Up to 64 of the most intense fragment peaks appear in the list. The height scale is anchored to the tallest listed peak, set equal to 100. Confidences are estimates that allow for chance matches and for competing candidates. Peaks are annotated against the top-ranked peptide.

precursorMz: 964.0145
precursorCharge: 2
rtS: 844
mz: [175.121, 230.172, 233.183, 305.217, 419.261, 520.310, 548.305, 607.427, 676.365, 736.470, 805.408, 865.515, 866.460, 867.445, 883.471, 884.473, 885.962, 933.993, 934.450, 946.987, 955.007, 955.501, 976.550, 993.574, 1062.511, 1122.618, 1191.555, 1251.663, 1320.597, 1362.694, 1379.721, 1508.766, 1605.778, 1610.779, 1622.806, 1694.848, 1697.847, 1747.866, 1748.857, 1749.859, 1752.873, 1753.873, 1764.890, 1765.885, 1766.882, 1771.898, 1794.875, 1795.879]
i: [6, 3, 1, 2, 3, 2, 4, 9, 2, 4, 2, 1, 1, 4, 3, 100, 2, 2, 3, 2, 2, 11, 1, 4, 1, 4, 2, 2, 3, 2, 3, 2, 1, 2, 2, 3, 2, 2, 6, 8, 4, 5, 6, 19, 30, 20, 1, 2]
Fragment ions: 175.121 y1 | 305.217 intact tag | 419.261 b1 | 520.310 a2 | 548.305 b2 | 607.427 y2 | 676.365 b3 | 736.470 y3 | 805.408 b4 | 865.515 y4 | 934.450 b5 | 955.007 p-H2O++ | 955.501 p-NH3++ | 976.550 y5-NH3 | 993.574 y5 | 1062.511 b6 | 1122.618 y6 | 1191.555 b7 | 1251.663 y7 | 1320.597 b8 | 1362.694 y8-NH3 | 1379.721 y8 | 1508.766 y9
Ranked matches:
1. [+304.2071]-NEQEEQEEK[+304.2071]R | 99%
Formula: C67[13C]14H133N19[15N]4O30
Monoisotopic mass: 1925.9940 Da
Intensity explained: 24%
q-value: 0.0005
Protein's organism: Mus musculus
Precursor neutral mass: 1926.014 Da
Residues the ladder does not order: none

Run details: Organism of origin: Mus musculus. Experimental condition: run type: fraction series; material: neocortex; fraction: basic pH fraction 20. Enzyme: trypsin. Spectra from Orbitrap Exploris 480, fragmentation method HCD.